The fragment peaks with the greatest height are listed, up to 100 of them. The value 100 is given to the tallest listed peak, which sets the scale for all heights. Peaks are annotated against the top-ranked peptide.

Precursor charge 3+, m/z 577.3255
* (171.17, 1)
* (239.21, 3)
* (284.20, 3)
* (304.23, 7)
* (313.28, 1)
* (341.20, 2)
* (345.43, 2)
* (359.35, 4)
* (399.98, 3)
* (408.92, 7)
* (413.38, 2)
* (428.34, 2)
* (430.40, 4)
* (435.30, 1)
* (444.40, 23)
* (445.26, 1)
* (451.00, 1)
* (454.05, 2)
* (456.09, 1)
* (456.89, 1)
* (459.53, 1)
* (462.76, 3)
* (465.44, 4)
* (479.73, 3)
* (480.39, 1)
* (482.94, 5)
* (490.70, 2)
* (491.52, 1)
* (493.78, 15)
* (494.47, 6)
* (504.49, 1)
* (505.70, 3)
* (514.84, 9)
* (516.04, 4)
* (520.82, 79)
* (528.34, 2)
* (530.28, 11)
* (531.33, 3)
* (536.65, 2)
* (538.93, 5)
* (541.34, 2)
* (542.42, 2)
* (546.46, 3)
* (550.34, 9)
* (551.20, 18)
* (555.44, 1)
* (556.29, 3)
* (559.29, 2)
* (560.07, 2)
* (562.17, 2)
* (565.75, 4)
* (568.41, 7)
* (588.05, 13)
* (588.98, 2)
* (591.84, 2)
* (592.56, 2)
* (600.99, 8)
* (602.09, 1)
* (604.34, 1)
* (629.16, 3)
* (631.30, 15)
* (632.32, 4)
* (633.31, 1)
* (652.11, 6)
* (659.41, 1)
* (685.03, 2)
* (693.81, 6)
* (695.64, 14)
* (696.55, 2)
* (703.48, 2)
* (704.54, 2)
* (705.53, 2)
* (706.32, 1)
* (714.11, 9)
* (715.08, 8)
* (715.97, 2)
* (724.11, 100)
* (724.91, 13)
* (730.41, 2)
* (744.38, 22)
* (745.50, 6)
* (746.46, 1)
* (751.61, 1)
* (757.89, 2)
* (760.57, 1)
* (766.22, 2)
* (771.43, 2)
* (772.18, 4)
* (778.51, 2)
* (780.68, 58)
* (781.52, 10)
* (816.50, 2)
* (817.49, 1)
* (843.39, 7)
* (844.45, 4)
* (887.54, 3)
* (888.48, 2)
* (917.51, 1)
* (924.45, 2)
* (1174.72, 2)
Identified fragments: 304.23 is y(2) | 530.28 is y(4) | 631.30 is y(5) | 744.38 is y(6) | 843.39 is y(7) | 1174.72 is y(10) | 588.05 is y(10)^2 | 652.11 is y(11)^2 | 695.64 is y(12)^2 | 724.11 is y(13)^2 | 780.68 is y(14)^2 | 520.82 is y(14)^3 | 284.20 is b(3) | 556.29 is b(6) | 887.54 is b(9) | 444.40 is b(9)^2 | 493.78 is b(10)^2 | 550.34 is b(11)^2 | 600.99 is b(12)^2 | 714.11 is b(14)^2 | 778.51 is b(15)^2 | 514.84 is y(14)-H2O^3 | 531.33 is y(4) iso1 | 632.32 is y(5) iso1 | 745.50 is y(6) iso1 | 844.45 is y(7) iso1 | 888.48 is b(9) iso1
Best candidate: GIIGSKPPHVLTPEER (0.99)
Molecular formula: C77H128N22O23
Calculated mass: 1728.9523 Da
Error: +1.4 ppm
Explained intensity: 67%
Bonds covered: 11 of 15
From protein: Glutamyl-aminopeptidase (NWMN_2354, A0A0H3KEZ7)
Location: 112-127
Organism: Staphylococcus aureus
Measured neutral mass: 1728.955 Da
Order not fixed by the main ion series: G1-I2, P7-H9, P13-E14

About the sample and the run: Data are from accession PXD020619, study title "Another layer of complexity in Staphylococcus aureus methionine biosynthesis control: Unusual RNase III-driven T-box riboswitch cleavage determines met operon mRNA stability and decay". This one is from Staphylococcus aureus subsp. aureus str. Newman. Sample details: strain: Newman; material: cells; medium: chemically defined medium without methionine; treatment: methionine addition after methionine deprivation; dose: 10 mM methionine; time: 60 min after methionine addition; method: Orbitrap Elite, label-free. Proteolysis: trypsin. The spectra were recorded with CID fragmentation. Fragments were measured at unit resolution, so match them within 0.5 m/z.